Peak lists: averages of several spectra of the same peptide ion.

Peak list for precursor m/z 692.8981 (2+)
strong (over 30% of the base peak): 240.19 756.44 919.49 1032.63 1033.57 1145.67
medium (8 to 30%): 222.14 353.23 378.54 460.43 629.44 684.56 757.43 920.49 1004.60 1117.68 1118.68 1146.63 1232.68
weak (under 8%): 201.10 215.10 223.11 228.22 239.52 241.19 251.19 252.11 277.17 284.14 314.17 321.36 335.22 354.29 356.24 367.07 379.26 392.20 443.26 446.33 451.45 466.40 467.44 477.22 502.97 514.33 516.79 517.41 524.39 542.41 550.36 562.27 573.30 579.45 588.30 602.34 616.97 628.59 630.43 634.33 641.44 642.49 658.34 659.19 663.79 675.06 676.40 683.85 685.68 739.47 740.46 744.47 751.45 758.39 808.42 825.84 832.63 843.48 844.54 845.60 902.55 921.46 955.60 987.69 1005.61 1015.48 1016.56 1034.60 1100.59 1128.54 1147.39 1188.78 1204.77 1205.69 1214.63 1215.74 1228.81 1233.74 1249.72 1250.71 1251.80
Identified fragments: 353.23 -> y3 +L[Label:13C(6)]SK; 466.40 -> y4 +I; 629.44 -> y5 +Y; 744.47 -> y6 +D; 843.48 -> y7 +V; 1228.81 -> y11; 356.24 -> b3 +RAQ; 443.26 -> b4 +S; 542.41 -> b5 +V; 641.44 -> b6 +V; 756.44 -> b7 +D; 919.49 -> b8 +Y; 460.43 -> b8^2+; 1032.63 -> b9 +I; 739.47 -> b7-17; 1015.48 -> b9-17; 1004.60 -> a9; 354.29 -> y3 iso1; 467.44 -> y4 iso1; 630.43 -> y5 iso1; 642.49 -> b6 iso1; 740.46 -> b7-17 iso1; 757.43 -> b7 iso1; 844.54 -> y7 iso1; 920.49 -> b8 iso1; 1016.56 -> b9-17 iso1; 1033.57 -> b9 iso1
Top hit: RAQSVVDYIL[Label:13C(6)]SK [leaning]; RAQSVVDYL[Label:13C(6)]ISK [doubtful]
The peaks leave doubt about the order of one residue pair.

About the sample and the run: Organism: Escherichia coli. Fragmentation method: HCD. Fragment tolerance: 0.5 m/z.